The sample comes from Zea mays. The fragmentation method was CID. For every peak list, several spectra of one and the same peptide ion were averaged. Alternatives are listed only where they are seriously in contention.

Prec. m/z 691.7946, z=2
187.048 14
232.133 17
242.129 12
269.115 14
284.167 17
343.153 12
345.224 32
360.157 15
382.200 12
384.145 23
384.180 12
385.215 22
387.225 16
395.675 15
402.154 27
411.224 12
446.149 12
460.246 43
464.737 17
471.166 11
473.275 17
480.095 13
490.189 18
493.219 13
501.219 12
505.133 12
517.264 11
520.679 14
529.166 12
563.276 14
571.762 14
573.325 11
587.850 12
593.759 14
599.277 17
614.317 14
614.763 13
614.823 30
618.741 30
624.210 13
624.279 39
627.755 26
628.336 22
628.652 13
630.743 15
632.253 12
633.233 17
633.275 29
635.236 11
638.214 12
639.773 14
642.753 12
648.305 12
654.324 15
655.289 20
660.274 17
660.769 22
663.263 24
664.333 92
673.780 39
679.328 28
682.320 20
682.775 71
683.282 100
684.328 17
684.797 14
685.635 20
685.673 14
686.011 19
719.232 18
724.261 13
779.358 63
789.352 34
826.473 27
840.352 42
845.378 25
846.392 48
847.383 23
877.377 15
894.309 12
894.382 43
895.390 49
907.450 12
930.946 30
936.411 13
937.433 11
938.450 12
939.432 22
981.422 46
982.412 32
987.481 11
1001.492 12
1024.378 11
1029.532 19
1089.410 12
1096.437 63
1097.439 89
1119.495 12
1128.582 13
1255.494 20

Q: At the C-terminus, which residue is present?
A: R = arginine.

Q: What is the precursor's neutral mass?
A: First m/z − 1.00728, then × 2: 1381.575 Da.

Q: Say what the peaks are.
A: 232.133 (y2 +GR); 345.224 (y3 +L); 460.246 (y4 +D); 664.333 (y6 +GF); 779.358 (y7 +D); 894.382 (y8 +D); 981.422 (y9 +S); 1096.437 (y10 +D); 627.755 (y12^2+ +GT); 663.263 (y13^2+ +A); 402.154 (b5); 719.232 (b8 +SDD); 618.741 (y12-H2O^2+); 269.115 (b4-H2O); 384.145 (b5-H2O); 471.166 (b6-H2O); 682.775 (p-H2O^2+); 683.282 (p-NH3^2+); 895.390 (y8 isotope); 982.412 (y9 isotope)

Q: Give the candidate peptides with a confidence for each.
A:
1. GAGTDSDDGFDLGR, high, 99%

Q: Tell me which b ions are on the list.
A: b5 and b8.